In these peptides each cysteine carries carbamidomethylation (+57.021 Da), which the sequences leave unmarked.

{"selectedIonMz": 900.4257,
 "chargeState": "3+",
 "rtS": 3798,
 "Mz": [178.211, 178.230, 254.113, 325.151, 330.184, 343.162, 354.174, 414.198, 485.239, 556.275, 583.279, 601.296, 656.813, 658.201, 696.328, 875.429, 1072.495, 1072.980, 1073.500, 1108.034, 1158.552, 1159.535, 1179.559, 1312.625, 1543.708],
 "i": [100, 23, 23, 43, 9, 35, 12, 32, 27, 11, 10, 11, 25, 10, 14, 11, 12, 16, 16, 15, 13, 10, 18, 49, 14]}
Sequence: (ac)-AASAAAASAAAASAASGSPGPGEGSAGGEK(gg)R - strong, 90%
Modifications: acetylation on the N-terminus and a diglycine remnant of ubiquitin on K30
Mass error: +0.4 ppm
Species: Homo sapiens
Observed mass: 2698.255 Da
Ions assigned: b(3)-18 = 254.11, b(4)-18 = 325.15, b(4) = 343.16, b(5) = 414.20, b(6) = 485.24, b(7) = 556.28, y(13)^2 = 656.81, b(9)-18 = 696.33, y(8) = 875.43, y(24)^2 = 1072.50, y(25)^2 = 1108.03, y(11) = 1158.55, y(13) = 1312.63, y(16) = 1543.71

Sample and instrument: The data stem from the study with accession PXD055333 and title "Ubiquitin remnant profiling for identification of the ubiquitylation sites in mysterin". The sample derives from Homo sapiens. Experimental condition: strain: HEK293T; material: cells; genotype: mysterin RING finger and RZ finger mutant (H4014N/H4509A) overexpression; extract: K-ε-GG ubiquitin remnant peptide enrichment. Peptides were produced with trypsin as the protease. The instrument in this experiment was Orbitrap Fusion Lumos; ions were fragmented by HCD.